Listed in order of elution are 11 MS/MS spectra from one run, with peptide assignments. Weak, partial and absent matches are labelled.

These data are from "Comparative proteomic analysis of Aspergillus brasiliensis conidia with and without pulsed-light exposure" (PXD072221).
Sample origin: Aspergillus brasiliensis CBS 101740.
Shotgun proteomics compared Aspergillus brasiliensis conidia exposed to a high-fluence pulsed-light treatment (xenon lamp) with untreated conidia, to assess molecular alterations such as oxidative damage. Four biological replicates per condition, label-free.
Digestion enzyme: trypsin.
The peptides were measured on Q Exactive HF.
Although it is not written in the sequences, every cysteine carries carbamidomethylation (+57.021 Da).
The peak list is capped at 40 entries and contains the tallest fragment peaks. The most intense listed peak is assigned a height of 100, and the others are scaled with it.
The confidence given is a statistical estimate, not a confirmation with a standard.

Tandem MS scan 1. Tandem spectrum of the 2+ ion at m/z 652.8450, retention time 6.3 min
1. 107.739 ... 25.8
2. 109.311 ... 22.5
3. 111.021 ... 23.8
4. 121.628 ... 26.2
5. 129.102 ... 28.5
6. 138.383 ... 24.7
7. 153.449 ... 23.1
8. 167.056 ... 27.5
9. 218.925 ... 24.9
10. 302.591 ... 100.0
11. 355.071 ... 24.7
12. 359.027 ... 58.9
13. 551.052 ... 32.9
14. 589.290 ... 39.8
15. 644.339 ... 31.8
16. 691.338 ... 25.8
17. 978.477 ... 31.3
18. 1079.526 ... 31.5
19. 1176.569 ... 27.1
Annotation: 691.338 is y6; 978.477 is y9 +SVT; 1079.526 is y10 +T; 1176.569 is y11 +P; 644.339 is precursor-NH3^2+
ID: KPTSVTSESNVR [90%]
Mass error: +1.7 ppm
Species: Aspergillus brasiliensis

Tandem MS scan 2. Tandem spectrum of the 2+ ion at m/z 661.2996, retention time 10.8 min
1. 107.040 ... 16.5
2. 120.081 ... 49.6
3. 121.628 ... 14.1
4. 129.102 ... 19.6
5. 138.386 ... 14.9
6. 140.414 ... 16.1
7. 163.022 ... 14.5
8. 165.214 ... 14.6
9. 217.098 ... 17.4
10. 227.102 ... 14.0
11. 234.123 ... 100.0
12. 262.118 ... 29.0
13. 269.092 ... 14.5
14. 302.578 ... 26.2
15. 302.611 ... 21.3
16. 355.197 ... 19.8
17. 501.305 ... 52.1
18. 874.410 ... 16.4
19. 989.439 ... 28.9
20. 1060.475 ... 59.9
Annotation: 501.305 is y4; 874.410 is y7 +DEE; 989.439 is y8 +D; 1060.475 is y9 +A; 262.118 is b2 +NF; 129.102 is y1-H2O; 234.123 is a2; 227.102 is internal EP; 355.197 is internal PEK; 120.081 is immonium F
ID: NFADDEEPEKK [90%]
Mass error: +1.0 ppm
Species: Aspergillus brasiliensis

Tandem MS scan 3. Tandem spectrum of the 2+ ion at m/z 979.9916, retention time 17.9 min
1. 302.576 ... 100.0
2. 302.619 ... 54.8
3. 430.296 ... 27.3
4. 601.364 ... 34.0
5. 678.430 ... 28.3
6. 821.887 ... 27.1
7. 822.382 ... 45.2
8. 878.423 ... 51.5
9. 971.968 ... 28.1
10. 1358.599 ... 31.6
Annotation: 430.296 is y4; 601.364 is y6 +GN; 1358.599 is b12; 821.887 is b15^2+ +GNL; 878.423 is b16^2+ +I; 822.382 is b15^2+ M+1
ID: KVNSEGEVRDEDGNLIGK [60%]

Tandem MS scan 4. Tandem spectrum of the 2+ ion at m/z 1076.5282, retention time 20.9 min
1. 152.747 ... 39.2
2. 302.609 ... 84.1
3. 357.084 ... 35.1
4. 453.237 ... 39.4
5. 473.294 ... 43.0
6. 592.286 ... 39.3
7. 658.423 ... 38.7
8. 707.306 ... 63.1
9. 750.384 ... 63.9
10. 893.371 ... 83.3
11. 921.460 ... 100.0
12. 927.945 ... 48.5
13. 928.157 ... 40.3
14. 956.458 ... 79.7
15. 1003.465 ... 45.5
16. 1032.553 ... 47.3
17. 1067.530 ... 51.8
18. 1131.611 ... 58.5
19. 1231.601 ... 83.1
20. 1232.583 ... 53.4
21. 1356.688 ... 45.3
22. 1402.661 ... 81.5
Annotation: 592.286 is y5; 707.306 is y6 +D; 893.371 is y8 +AD; 1231.601 is y11 +PLK; 1402.661 is y13 +GN; 750.384 is b8; 921.460 is b10 +GN; 1131.611 is b12 +PL; 1003.465 is b20^2+; 1067.530 is precursor-H2O^2+
ID: LQGTGGVHGNPLKADDCEGVK [90%]
Mass error: +1.8 ppm
Species: Aspergillus brasiliensis

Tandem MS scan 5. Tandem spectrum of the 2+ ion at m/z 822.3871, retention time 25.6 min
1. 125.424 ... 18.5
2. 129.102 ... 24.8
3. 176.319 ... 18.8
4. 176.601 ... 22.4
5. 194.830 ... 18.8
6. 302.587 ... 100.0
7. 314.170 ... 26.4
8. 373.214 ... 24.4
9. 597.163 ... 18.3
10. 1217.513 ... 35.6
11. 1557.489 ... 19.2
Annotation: 373.214 is y3 +PTR; 1217.513 is y10; 314.170 is b3 +IAE
ID: IAELGEDEYNHPTR [60%]

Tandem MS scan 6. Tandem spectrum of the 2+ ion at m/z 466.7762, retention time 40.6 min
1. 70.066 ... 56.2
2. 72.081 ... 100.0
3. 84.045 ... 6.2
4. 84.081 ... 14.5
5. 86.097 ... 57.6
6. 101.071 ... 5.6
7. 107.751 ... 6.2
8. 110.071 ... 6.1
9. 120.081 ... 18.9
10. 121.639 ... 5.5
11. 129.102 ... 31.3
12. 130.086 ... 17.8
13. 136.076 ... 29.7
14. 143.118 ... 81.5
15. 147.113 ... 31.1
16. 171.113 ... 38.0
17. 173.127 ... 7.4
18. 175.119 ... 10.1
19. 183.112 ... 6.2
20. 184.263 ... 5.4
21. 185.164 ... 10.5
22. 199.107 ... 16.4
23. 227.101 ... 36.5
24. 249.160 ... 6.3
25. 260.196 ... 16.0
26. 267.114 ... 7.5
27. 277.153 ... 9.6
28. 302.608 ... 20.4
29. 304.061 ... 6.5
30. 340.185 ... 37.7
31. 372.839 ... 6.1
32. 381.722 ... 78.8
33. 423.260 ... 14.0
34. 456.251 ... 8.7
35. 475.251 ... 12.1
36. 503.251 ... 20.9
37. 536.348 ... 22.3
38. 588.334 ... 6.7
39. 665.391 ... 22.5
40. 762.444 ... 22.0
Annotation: 147.113 is y1 +K; 260.196 is y2 +L; 423.260 is y3 +Y; 536.348 is y4 +L; 665.391 is y5 +E; 762.444 is y6 +P; 381.722 is y6^2+; 171.113 is b2 +VA; 129.102 is y1-H2O; 130.086 is y1-NH3; 143.118 is a2; 199.107 is internal PE-CO; 227.101 is internal PE; 249.160 is internal LY-CO; 277.153 is internal LY; 340.185 is internal PEL; 503.251 is internal PELY; 70.066 is immonium P; 72.081 is immonium V; 84.045 is immonium E-H2O; 84.081 is immonium K-NH3; 86.097 is immonium L/I; 136.076 is immonium Y
ID: VAPELYLK [99%]
Mass error: -0.0 ppm
Species: Aspergillus brasiliensis

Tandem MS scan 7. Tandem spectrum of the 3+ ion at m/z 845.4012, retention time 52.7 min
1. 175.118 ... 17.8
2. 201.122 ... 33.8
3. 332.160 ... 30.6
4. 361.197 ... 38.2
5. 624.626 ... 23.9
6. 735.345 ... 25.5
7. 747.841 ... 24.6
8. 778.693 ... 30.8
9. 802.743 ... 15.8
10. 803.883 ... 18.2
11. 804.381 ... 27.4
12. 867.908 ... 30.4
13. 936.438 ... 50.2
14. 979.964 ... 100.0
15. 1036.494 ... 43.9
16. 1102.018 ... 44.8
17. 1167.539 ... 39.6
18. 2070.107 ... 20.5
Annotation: 175.118 is y1 +R; 361.197 is y2 +W; 803.883 is y12^2+; 867.908 is y13^2+ +Q; 936.438 is y14^2+ +H; 979.964 is y15^2+ +S; 1036.494 is y16^2+ +L; 1102.018 is y17^2+ +M; 1167.539 is y18^2+ +M; 778.693 is y18^3+; 201.122 is b2 +SI; 332.160 is b3 +M; 804.381 is y12^2+ M+1
ID: SIMMLSHQLSTQCIREEEWR [90%]
Mass error: -2.3 ppm
Species: Aspergillus brasiliensis

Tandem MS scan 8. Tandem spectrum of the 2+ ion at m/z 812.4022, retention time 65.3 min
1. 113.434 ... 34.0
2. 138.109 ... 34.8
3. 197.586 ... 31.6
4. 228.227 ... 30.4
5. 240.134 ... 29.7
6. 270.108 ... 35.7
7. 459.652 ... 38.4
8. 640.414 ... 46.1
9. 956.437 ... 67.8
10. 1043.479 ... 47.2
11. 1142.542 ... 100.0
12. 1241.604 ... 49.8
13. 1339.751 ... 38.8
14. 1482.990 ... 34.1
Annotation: 956.437 is y8; 1043.479 is y9 +S; 1142.542 is y10 +V; 1241.604 is y11 +V; 270.108 is b3 +DGP
ID: DGPIVVSPGTFYSER [90%]
Mass error: -2.6 ppm
Species: Aspergillus brasiliensis

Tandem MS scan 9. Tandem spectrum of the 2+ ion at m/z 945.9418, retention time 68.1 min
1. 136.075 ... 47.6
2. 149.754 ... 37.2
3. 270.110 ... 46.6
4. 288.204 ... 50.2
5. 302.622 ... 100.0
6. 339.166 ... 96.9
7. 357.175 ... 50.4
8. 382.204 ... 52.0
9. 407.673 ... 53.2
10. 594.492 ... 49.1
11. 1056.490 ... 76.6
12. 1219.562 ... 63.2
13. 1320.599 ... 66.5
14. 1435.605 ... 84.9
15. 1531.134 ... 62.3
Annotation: 1056.490 is y8; 1219.562 is y9 +Y; 1320.599 is y10 +T; 357.175 is b3 +ELN; 339.166 is b3-H2O; 136.075 is immonium Y
ID: ELNVDTYYLEYDTPR [90%]
Mass error: +0.4 ppm
Species: Aspergillus brasiliensis

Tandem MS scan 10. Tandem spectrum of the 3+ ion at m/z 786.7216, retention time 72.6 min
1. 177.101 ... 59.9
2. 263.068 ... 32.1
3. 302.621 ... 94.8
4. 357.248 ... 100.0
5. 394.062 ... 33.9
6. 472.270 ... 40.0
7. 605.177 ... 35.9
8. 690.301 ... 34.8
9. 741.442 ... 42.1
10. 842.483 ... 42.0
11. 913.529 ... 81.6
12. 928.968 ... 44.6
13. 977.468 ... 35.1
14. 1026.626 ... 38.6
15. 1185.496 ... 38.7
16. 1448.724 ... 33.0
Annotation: 357.248 is y3 +PLK; 472.270 is y4 +D; 741.442 is y7 +GIV; 842.483 is y8 +T; 913.529 is y9 +A; 1026.626 is y10 +I; 1185.496 is b11; 177.101 is a2; 263.068 is internal DM(+15.99)
ID: GFDSSKGEYVDM(+15.99)IATGIVDPLK [90%]
Mass error: -1.3 ppm
Species: Aspergillus brasiliensis

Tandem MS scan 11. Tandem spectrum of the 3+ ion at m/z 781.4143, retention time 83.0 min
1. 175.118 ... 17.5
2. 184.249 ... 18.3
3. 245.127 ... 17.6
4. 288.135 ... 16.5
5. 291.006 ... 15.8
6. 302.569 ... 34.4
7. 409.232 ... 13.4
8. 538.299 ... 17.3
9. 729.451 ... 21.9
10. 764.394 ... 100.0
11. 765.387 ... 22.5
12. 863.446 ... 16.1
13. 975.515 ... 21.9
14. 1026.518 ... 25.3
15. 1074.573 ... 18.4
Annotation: 175.118 is y1 +R; 538.299 is y4 +TVY; 764.394 is y6 +PE; 863.446 is y7 +V; 1026.518 is y8 +Y; 975.515 is b8; 1074.573 is b9 +V
ID: KDEVYLNLVLEYVPETVYR [90%]
Mass error: +0.2 ppm
Species: Aspergillus brasiliensis